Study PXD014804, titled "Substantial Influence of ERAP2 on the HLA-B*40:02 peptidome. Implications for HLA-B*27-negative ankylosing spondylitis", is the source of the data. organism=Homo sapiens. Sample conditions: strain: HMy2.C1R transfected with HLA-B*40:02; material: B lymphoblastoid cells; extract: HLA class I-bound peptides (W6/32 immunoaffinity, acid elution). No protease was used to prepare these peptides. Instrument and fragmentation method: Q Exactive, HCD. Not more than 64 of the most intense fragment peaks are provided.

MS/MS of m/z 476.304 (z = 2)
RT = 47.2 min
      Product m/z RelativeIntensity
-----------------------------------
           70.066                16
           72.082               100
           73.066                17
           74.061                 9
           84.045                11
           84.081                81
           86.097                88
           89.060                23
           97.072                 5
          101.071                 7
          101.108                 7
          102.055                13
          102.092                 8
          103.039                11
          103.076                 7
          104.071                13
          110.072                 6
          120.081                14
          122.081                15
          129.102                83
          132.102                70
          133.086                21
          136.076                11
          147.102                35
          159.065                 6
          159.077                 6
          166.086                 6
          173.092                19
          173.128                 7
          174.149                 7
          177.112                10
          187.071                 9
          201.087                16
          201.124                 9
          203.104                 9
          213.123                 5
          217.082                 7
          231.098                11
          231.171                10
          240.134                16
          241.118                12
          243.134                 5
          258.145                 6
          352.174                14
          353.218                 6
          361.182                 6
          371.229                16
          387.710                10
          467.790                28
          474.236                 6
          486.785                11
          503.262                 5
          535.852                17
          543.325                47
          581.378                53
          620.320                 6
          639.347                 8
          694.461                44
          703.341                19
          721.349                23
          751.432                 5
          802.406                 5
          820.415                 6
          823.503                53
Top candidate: KELPRPVL (99%)
Calculated mass: 950.5913 Da; Matched intensity: 51%; Bonds covered: 5 of 7; Precursor neutral mass: 950.593 Da; Order not shown by the fragments: P4-P6
Assignments: 72.082 immonium V, 86.097 immonium L/I, 84.081 immonium K-NH3, 132.102 y1, 581.378 y5, 823.503 y7, 694.461 y6, 467.790 parent-NH3^2, 70.066 immonium P, 240.134 b2-H2O, 371.229 b3, 102.055 immonium E, 241.118 b2-NH3, 84.045 immonium E-H2O, 231.171 y2, 101.108 a1, 353.218 b3-H2O, 258.145 b2, 243.134 internal EL